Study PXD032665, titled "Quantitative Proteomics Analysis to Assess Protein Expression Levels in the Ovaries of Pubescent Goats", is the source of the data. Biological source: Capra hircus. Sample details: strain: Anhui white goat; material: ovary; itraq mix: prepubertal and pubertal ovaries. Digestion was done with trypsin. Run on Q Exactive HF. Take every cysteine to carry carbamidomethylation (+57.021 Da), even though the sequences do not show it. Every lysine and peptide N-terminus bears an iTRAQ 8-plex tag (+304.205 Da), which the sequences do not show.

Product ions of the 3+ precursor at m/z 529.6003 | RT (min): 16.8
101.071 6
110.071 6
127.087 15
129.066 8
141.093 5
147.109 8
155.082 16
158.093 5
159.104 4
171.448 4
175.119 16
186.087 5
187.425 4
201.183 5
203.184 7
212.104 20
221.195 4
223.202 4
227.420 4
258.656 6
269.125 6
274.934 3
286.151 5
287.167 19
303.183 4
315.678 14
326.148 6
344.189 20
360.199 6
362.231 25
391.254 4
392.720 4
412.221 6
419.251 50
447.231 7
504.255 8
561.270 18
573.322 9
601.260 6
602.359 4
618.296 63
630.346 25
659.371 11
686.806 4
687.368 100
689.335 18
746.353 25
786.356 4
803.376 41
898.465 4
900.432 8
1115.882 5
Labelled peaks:
175.12 y1 +R
303.18 y2 +Q
360.20 y3 +G
447.23 y4 +S
504.26 y5 +G
561.27 y6 +G
618.30 y7 +G
689.34 y8 +A
746.35 y9 +G
803.38 y10 +G
900.43 y11 +P
362.23 b1 +G
419.25 b2 +G
573.32 b4 +PG
630.35 b5 +G
687.37 b6 +G
898.47 b9 +PGG
158.09 y1-NH3
286.15 y2-NH3
601.26 y7-NH3
786.36 y10-NH3
391.25 a2
602.36 a5
127.09 int(GP-CO)
129.07 int(GA)
155.08 int(GP)
186.09 int(GQ)
212.10 int(GPG)
269.13 int(GPGG)
101.07 immonium Q
Sequences that fit:
  GGPGGGPGGAGGGSGQR (99%)
Calculated mass: 1585.7864 Da; Error: -4.6 ppm; Explained intensity: 78%; Bond coverage: 15 of 16; Protein match: Phosphofurin acidic cluster sorting protein 1 (PACS1, A0A452FQ37); Species: Capra hircus; Residues whose order the peaks leave open: P3-G4